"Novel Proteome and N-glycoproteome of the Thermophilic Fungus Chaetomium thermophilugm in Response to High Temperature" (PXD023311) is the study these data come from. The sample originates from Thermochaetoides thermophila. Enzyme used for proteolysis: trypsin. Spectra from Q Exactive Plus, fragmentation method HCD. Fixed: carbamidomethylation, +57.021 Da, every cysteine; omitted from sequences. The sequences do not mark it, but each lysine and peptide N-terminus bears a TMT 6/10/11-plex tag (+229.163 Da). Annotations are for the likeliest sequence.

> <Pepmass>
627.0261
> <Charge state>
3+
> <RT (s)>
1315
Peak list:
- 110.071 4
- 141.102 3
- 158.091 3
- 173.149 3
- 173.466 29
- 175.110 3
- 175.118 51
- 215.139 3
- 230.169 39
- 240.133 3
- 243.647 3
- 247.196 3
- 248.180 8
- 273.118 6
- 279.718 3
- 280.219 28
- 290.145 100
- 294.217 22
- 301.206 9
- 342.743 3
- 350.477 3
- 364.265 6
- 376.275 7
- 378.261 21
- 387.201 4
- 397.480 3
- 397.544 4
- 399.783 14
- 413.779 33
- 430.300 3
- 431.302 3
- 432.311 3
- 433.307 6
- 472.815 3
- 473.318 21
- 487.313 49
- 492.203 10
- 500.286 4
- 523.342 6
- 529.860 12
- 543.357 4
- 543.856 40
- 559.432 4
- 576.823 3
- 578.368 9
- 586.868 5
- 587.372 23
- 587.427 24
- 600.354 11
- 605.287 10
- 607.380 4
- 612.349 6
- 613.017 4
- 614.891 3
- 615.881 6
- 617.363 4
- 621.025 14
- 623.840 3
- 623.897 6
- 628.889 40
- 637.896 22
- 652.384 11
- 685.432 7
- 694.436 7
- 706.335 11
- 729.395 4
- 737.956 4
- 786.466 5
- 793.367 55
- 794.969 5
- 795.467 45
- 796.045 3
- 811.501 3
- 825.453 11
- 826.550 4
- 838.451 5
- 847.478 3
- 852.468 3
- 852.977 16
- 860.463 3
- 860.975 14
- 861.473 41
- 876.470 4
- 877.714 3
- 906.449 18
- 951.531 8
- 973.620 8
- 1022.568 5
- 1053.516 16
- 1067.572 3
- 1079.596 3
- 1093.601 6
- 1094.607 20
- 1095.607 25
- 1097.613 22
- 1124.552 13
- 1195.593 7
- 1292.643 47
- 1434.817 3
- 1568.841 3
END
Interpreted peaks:
  158.091 y1-NH3
  175.118 y1
  215.139 int(TI)
  230.169 cleaved tag
  240.133 int(PAA)
  273.118 y2-NH3
  290.145 y2
  294.217 b1++
  342.743 b2++
  378.261 b3++
  387.201 int(PAAF)
  413.779 b4++
  487.313 b5++
  492.203 y4
  500.286 int(PAAFI)
  543.856 b6++
  559.432 a1
  578.368 b7-H2O++
  587.372 b7++
  587.427 b1
  605.287 y5
  621.025 precursor-H2O+++
  628.889 b8-H2O++
  637.896 b8++
  685.432 b9-H2O++
  694.436 b9++
  706.335 y6
  737.956 b10++
  786.466 b11-H2O++
  793.367 y7
  795.467 b11++
  826.550 b4
  852.977 b12++
  906.449 y8
  973.620 b5
  1053.516 y9
  1124.552 y10
  1195.593 y11
  1292.643 y12
Putative peptide: KPAAFISTISDDR
P(correct): 0.99
Modified residues: only the fixed ones | Elemental formula: C78[13C]8H141N19[15N]2O25 | Monoisotopic mass: 1878.0617 Da | Share of listed intensity explained: 63% | Bonds covered: 12 of 12 | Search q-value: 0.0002 | Taxon: Chaetomium thermophilum | Measured neutral mass: 1878.056 Da | Order not shown by the fragments: none
Further peaks fit a co-eluting peptide: ALADEFK/2 at m/z 626.37, with y1 376.275, y2 523.342, b4 600.354, y3 652.384, b5 729.395, y5 838.451, b6 876.470, y6 951.531